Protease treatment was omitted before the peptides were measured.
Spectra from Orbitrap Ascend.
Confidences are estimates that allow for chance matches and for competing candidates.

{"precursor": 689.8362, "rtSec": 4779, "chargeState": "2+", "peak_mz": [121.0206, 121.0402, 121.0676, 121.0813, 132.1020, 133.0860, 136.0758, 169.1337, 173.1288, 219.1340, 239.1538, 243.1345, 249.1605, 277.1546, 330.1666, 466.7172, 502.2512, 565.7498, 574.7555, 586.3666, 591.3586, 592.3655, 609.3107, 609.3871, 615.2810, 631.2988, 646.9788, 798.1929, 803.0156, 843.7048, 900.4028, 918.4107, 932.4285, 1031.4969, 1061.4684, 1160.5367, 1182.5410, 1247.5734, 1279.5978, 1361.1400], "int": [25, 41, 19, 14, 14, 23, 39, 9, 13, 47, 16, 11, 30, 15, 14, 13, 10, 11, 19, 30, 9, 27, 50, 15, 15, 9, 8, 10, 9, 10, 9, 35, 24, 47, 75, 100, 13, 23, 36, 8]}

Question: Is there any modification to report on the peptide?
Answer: No, there is none to report.

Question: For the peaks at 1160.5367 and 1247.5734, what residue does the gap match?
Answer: The gap amounts to 87.0367; the matching residue is serine (S) at residue mass 87.0320.

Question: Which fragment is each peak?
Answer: y1 132.10; y2 219.13; y10 1182.54; y11 1279.60; b8 918.41; b9 1031.50; b10 1160.54; b11 1247.57; y3-H2O 330.17; y11-H2O^2 631.30; b8-H2O 900.40; b11-H2O^2 615.28; a2 169.13; int LE 243.13; int YL-CO 249.16; int YL 277.15; Y immonium 136.08

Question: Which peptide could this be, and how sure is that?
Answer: VPYGNHSYLESL
Probability: 0.99

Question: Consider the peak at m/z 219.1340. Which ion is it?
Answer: The annotation at m/z 219.1340 is y2, which stands for the last 2 residues (SL), charge 1+.

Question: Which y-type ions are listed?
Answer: y1, y2, y10 and y11.